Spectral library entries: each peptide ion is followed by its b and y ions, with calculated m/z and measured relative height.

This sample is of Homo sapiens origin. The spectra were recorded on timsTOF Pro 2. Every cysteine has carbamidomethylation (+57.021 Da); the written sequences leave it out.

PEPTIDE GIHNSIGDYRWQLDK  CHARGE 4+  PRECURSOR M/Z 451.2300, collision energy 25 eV
262.140 | 47 y2
308.172 | 80 b3
503.282 | 18 y4
504.767 | 28 y7^2+
509.247 | 30 b5
562.280 | 31 y8^2+
590.791 | 100 y9^2+
689.362 | 35 y5
1008.526 | 50 y7

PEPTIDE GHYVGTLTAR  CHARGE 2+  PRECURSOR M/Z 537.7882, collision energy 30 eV
347.204 | 17 y3
358.151 | 74 b3
457.219 | 4 b4
460.288 | 23 y4
514.241 | 13 b5
561.336 | 19 y5
618.357 | 86 y6
717.425 | 100 y7
829.420 | 29 b8
880.489 | 84 y8
900.457 | 10 b9
1017.548 | 23 y9

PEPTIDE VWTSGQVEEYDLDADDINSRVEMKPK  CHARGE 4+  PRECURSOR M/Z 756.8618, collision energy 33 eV
286.155 | 32 b2
387.203 | 38 b3
503.301 | 15 y4
531.256 | 52 b5
601.340 | 39 y10^2+
658.853 | 68 y11^2+
659.315 | 69 b6
716.367 | 53 y12^2+
731.412 | 18 y6
751.885 | 65 y13^2+
758.383 | 46 b7
809.399 | 95 y14^2+
865.941 | 100 y15^2+
887.426 | 58 b8
923.454 | 55 y16^2+
1004.986 | 55 y17^2+
1016.468 | 35 b9
1069.507 | 59 y18^2+
1134.028 | 7 y19^2+
1179.532 | 17 b10
1183.563 | 51 y20^2+
1276.103 | 28 y22^2+
1294.559 | 45 b11

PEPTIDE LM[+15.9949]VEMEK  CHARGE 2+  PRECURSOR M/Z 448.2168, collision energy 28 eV
276.155 | 37 y2
360.195 | 20 b3
407.196 | 77 y3
489.238 | 12 b4
536.238 | 49 y4
620.278 | 43 b5
635.307 | 100 y5
749.321 | 36 b6
782.342 | 46 y6

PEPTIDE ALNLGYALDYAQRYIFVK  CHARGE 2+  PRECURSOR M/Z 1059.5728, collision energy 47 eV
246.181 | 85 y2
393.250 | 100 y3
412.255 | 97 b4
632.340 | 49 b6
669.397 | 90 y5
703.377 | 17 b7
931.488 | 59 b9
1187.657 | 81 y9
1302.684 | 51 y10

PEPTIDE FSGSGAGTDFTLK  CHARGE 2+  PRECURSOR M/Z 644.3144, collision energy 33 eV
235.108 | 13 b2
260.197 | 5 y2
507.220 | 34 b6
508.313 | 23 y4
564.241 | 12 b7
623.340 | 27 y5
724.388 | 10 y6
780.316 | 18 b9
781.409 | 100 y7
852.446 | 22 y8
909.468 | 47 y9
927.384 | 22 b10
996.500 | 45 y10
1053.521 | 40 y11
1140.553 | 52 y12

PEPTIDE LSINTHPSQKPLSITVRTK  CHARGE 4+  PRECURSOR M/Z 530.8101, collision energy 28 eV
402.751 | 15 y7^2+
404.262 | 41 y3
503.330 | 27 y4
507.819 | 100 y9^2+
571.866 | 20 y10^2+
602.328 | 63 b11^2+
604.378 | 60 y5
635.896 | 5 y11^2+
666.357 | 14 b6
679.412 | 32 y12^2+
717.462 | 25 y6
727.938 | 62 y13^2+
796.468 | 26 y14^2+
804.494 | 59 y7
846.991 | 40 y15^2+
904.013 | 44 y16^2+
917.578 | 56 y8
1014.631 | 48 y9
1106.595 | 24 b10
1142.726 | 40 y10
1357.816 | 27 y12

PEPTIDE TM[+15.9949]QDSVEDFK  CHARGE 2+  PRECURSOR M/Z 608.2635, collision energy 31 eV
294.181 | 58 y2
377.149 | 31 b3
409.208 | 75 y3
492.176 | 17 b4
538.251 | 100 y4
579.208 | 39 b5
637.319 | 8 y5
678.276 | 26 b6
724.351 | 46 y6
807.319 | 55 b7
839.378 | 70 y7
922.346 | 33 b8
967.437 | 82 y8
1069.414 | 42 b9